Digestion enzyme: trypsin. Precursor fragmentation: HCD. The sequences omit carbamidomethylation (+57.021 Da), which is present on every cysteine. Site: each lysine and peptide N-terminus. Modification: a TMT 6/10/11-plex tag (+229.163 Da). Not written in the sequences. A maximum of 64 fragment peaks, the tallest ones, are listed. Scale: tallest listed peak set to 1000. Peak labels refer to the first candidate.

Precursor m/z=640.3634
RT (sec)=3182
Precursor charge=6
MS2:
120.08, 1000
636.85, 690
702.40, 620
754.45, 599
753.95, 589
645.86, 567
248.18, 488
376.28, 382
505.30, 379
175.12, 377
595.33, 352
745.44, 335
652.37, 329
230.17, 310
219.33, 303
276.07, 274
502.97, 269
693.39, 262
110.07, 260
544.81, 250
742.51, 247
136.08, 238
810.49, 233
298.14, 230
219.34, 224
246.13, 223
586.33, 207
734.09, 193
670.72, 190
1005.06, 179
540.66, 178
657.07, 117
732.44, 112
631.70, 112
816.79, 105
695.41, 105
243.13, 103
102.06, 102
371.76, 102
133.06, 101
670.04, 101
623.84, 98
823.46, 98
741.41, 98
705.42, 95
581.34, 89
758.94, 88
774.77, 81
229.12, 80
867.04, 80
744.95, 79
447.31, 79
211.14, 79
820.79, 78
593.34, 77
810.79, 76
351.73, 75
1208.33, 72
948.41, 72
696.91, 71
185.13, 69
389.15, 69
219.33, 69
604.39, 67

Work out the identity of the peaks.
175.12 (y1), 742.51 (y4), 371.76 (y4 2+), 705.42 (y10 2+), 753.95 (y11 2+), 502.97 (y11 3+), 810.49 (y12 2+), 540.66 (y12 3+), 867.04 (y13 2+), 631.70 (y14 3+), 670.04 (y15 3+), 351.73 (b2 2+), 544.81 (b7 2+), 595.33 (b8 2+), 645.86 (b9 2+), 702.40 (b10 2+), 758.94 (b11 2+), 823.46 (b12 2+), 696.91 (y10-NH3 2+), 744.95 (y11-H2O 2+), 745.44 (y11-NH3 2+), 586.33 (b8-H2O 2+), 636.85 (b9-H2O 2+), 693.39 (b10-H2O 2+), 185.13 (int(AL)), 211.14 (int(LP)), 229.12 (int(LD)), 243.13 (int(LE)), 276.07 (int(DC)), 389.15 (int(LDC)), 102.06 (immonium E), 230.17 (tag ion), 754.45 (y11 2+ isotope)

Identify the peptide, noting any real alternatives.
* KDGNASGTTLLEALDCILPPTRPTDKPLR [firm, 99%]

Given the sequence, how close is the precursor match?
The expected m/z is 640.3646, making the error -1.8 ppm.

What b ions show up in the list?
b2, b7, b8, b9, b10, b11 and b12.

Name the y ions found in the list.
y1, y4, y10, y11, y12, y13, y14 and y15.

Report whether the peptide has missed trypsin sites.
Cleavage did not occur after K1; the total is 1.